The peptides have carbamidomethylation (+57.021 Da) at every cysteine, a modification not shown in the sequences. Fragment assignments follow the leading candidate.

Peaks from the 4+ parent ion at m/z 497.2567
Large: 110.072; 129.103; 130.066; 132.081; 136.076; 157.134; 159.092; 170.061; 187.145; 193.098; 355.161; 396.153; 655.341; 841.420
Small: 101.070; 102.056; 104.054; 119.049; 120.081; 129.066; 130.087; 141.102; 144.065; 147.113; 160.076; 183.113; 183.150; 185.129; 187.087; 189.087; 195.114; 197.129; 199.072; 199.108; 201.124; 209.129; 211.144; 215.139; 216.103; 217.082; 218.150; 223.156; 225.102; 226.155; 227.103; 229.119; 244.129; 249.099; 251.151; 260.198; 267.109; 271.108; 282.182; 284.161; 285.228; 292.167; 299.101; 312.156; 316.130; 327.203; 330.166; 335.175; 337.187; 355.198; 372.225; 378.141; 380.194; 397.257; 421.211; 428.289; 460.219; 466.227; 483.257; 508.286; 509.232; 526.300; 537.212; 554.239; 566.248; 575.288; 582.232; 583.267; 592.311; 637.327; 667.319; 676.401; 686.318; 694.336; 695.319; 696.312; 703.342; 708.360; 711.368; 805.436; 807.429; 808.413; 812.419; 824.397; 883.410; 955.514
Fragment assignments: 147.11 = y1 +K | 260.20 = y2 +L | 397.26 = y3 +H | 526.30 = y4 +E | 655.34 = y5 +E | 841.42 = y6 +W | 421.21 = y6^2+ | 575.29 = b5 | 703.34 = b6 +Q | 466.23 = b8^2+ +LD | 129.10 = y1-H2O | 130.09 = y1-NH3 | 508.29 = y4-H2O | 637.33 = y5-H2O | 824.40 = y6-NH3 | 686.32 = b6-NH3 | 193.10 = a2 | 187.15 = internal TL-CO | 189.09 = internal DT-CO | 197.13 = internal TL-H2O | 199.07 = internal DT-H2O | 199.11 = internal PE-CO | 201.12 = internal LD-CO | 215.14 = internal TL | 217.08 = internal DT | 223.16 = internal HL-CO | 226.16 = internal KP | 227.10 = internal PE | 229.12 = internal LD | 249.10 = internal EH-H2O | 251.15 = internal HL | 267.11 = internal EH | 292.17 = internal YK | 312.16 = internal LDT-H2O | 316.13 = internal WE | 330.17 = internal LDT | 337.19 = internal KPE-H2O | 355.16 = internal PEQ | 355.20 = internal KPE | 378.14 = internal EEH-H2O | 380.19 = internal EHL | 396.15 = internal EEH | 483.26 = internal KPEQ | 582.23 = internal WEEH | 101.07 = immonium Q | 102.06 = immonium E | 110.07 = immonium H | 136.08 = immonium Y | 159.09 = immonium W
Proposed sequence: GYKPEQLDTLWEEHLK
Confidence in the match: firm
Modifications: none | Calculated mass: 1984.9894 Da | Error: +4.1 ppm | Matched intensity: 70% | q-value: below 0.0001 | From protein: Lipoprotein (TPHV1_20210, A0A0B7GT70) | Observed mass: 1984.998 Da | Order not fixed by the main ion series: G1-E5, L7-D8, T9-L10

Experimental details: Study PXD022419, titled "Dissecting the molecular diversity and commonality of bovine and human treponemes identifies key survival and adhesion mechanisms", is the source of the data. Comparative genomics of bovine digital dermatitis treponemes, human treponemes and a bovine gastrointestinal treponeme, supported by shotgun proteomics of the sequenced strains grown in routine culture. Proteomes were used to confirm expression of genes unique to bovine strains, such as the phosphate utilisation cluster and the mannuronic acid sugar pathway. Conditions of this sample: material: cell pellet. Protein digestion was performed with trypsin. Data were collected on Q Exactive.